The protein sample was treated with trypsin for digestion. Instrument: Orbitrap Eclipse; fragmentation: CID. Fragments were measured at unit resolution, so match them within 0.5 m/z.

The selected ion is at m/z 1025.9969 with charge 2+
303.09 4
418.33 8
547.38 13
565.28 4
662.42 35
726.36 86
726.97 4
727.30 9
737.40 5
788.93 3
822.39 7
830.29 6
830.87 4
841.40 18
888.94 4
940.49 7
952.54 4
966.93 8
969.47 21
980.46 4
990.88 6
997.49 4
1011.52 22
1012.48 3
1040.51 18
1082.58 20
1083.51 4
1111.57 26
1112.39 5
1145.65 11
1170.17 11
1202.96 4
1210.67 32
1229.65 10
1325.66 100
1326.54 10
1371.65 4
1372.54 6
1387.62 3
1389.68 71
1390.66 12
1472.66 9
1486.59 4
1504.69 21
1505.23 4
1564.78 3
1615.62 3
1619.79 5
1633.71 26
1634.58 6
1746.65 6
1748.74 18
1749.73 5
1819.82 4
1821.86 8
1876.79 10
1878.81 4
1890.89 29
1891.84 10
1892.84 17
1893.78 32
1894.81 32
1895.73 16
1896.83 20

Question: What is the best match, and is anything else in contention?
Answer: {"[TMTpro]-LEDC[Carbamidomethyl]FAAVDFFEQR": "firm"}

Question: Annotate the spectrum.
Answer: 303.09 = y2, 726.36 = y5, 841.40 = y6, 940.49 = y7, 1011.52 = y8, 1082.58 = y9, 1229.65 = y10, 1389.68 = y11, 1504.69 = y12, 1633.71 = y13, 418.33 = b1, 547.38 = b2, 662.42 = b3, 822.39 = b4, 969.47 = b5, 1040.51 = b6, 1111.57 = b7, 1210.67 = b8, 1325.66 = b9, 1472.66 = b10, 1619.79 = b11, 1748.74 = b12, 1876.79 = b13, 1371.65 = y11-18, 1372.54 = y11-17, 1486.59 = y12-18, 1615.62 = y13-18, 952.54 = b5-17, 1083.51 = y9 iso1, 1112.39 = b7 iso1, 1326.54 = b9 iso1, 1390.66 = y11 iso1, 1634.58 = y13 iso1, 1749.73 = b12 iso1

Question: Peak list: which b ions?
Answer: b1, b2, b3, b4, b5, b6, b7, b8, b9, b10, b11, b12 and b13.

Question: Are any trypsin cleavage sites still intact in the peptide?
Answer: Zero missed sites.

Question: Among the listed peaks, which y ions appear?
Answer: y2, y5, y6, y7, y8, y9, y10, y11, y12 and y13.

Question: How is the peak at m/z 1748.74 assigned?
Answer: Peak m/z 1748.74 -> b12: the first 12 residues (LEDCFAAVDFFE), charge 1+.